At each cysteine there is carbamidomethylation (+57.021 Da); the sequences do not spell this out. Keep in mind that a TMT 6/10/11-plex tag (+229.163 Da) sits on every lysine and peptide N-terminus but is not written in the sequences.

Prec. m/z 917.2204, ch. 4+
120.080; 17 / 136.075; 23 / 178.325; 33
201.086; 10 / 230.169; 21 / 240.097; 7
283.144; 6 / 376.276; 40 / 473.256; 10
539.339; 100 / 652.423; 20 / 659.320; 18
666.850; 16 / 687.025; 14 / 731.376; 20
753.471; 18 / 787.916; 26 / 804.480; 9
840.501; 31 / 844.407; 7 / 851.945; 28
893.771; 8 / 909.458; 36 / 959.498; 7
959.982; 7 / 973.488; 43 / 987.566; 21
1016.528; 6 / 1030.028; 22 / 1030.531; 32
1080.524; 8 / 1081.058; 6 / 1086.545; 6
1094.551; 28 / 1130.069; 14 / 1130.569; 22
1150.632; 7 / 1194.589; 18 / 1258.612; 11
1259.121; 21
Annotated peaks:
  376.276 y1 +K
  539.339 y2 +Y
  652.423 y3 +L
  753.471 y4 +T
  840.501 y5 +S
  987.566 y6 +F
  1150.632 y7 +Y
  473.256 b2 +QD
  659.320 b4 +AD
  844.407 b6 +GQ
  666.850 b8(2+) +MK
  731.376 b9(2+) +E
  787.916 b10(2+) +L
  851.945 b11(2+) +Q
  909.458 b12(2+) +D
  973.488 b13(2+) +Q
  1030.028 b14(2+) +L
  1094.551 b15(2+) +E
  1130.069 b16(2+) +A
  1194.589 b17(2+) +E
  1258.612 b18(2+) +Q
  201.086 internal EA
  120.080 imm(F)
  136.075 imm(Y)
  230.169 whole tag
  1030.531 b14(2+) isotope
  1130.569 b16(2+) isotope
  1259.121 b18(2+) isotope
Rank 1: QDADGQMKELQDQLEAEQYFSTLYK [0.99]
Precursor error: -0.4 ppm; Bonds covered: 20 of 24; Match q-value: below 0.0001; Protein match: Rho-associated protein kinase 2 (ROCK2, O75116); Species: Homo sapiens; Precursor neutral mass: 3664.852 Da; Order not shown by the fragments: Q1-D2, A3-D4, G5-Q6, M7-K8

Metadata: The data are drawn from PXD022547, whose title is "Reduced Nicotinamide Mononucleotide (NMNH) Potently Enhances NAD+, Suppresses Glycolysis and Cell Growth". In terms of species, the sample is from Homo sapiens. Sample conditions: material: cultured cells. enzyme=trypsin. Recorded with HCD fragmentation (instrument: Orbitrap Fusion Lumos).